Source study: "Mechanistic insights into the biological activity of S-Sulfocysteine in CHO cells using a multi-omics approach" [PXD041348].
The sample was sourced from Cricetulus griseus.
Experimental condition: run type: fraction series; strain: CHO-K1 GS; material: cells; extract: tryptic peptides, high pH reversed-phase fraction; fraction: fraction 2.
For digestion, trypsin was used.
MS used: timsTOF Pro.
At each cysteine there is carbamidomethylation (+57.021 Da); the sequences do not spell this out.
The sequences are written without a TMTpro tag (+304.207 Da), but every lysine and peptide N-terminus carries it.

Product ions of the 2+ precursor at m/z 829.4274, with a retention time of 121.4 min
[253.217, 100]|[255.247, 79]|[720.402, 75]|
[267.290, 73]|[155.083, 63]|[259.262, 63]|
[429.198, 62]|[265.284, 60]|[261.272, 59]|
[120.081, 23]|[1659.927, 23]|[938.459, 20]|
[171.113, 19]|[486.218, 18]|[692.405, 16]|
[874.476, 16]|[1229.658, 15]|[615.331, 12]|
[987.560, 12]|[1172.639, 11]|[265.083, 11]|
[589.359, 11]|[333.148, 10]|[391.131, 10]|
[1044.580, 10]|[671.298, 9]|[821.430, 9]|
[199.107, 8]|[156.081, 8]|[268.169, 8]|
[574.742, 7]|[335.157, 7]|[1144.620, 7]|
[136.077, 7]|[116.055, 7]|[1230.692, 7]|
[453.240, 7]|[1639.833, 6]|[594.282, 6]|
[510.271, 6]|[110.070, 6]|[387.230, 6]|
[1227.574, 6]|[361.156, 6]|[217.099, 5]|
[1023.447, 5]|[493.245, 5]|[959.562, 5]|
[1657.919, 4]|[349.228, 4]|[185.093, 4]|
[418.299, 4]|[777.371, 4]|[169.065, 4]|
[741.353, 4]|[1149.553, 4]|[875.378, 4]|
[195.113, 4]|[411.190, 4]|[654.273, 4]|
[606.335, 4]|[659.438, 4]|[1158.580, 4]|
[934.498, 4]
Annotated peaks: 411.190: y4-H2O, 418.299: b1, 429.198: y4, 486.218: y5, 589.359: b4, 654.273: y7-NH3, 671.298: y7, 692.405: a5, 720.402: b5, 874.476: b7, 938.459: y10, 959.562: a8, 987.560: b8, 1044.580: b9, 1172.639: b10, 1229.658: b11
Shortlist:
1. LGGGMPGLGQGPPTD, probability 0.99
Mods: only the fixed ones | Molecular formula: C65[13C]7H117N17[15N]2O23S | Calculated mass: 1656.8466 Da | Precursor mass error: -3.8 ppm | Explained intensity: 27% | Bonds covered: 8 of 14 | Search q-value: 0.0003 | Order taken from the database: P6-G7, P12-D15